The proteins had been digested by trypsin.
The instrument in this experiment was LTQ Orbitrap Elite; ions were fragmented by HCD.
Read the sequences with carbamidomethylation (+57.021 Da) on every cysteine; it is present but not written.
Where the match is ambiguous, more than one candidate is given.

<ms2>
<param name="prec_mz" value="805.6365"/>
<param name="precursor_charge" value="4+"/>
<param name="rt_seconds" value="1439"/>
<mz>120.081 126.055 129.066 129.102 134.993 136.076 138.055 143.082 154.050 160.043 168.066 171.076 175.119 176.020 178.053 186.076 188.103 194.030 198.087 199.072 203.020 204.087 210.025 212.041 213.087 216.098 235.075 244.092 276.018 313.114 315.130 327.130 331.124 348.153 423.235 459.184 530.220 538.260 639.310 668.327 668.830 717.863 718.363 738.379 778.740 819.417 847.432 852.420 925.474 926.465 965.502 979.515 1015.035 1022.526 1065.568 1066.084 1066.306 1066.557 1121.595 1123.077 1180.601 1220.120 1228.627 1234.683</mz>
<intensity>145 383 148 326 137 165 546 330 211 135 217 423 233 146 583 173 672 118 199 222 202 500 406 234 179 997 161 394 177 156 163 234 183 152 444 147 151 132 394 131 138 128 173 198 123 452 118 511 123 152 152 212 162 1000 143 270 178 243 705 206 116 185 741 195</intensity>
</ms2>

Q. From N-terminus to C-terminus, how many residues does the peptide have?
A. 29 residues.

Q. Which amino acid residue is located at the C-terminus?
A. Arginine, symbol R.

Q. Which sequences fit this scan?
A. NTDQASM[+15.9949]PDNTAAQKVCHLVGINVTDFTR
Conf.: 99%

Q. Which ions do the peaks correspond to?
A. 175.119 (y1) | 423.235 (y3) | 538.260 (y4) | 639.310 (y5) | 738.379 (y6) | 852.420 (y7) | 965.502 (y8) | 1022.526 (y9) | 1121.595 (y10) | 1234.683 (y11) | 979.515 (y17++) | 1015.035 (y18++) | 1065.568 (y19++) | 1228.627 (y22++) | 819.417 (y22+++) | 216.098 (b2) | 331.124 (b3) | 459.184 (b4) | 530.220 (b5) | 198.087 (b2-H2O) | 199.072 (b2-NH3) | 313.114 (b3-H2O) | 188.103 (a2) | 143.082 (internal AA) | 213.087 (internal PD) | 235.075 (internal SM[+15.9949]) | 244.092 (internal DQ) | 315.130 (internal DQA) | 327.130 (internal PDN) | 120.081 (imm F)

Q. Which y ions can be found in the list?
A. y1, y3, y4, y5, y6, y7, y8, y9, y10, y11, y17, y18, y19 and y22.

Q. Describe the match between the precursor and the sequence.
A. The deviation from the calculated m/z of 805.6344 is +2.6 ppm.

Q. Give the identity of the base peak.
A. At m/z 1022.526: y9, corresponding to the last 9 residues (GINVTDFTR), charge 1+.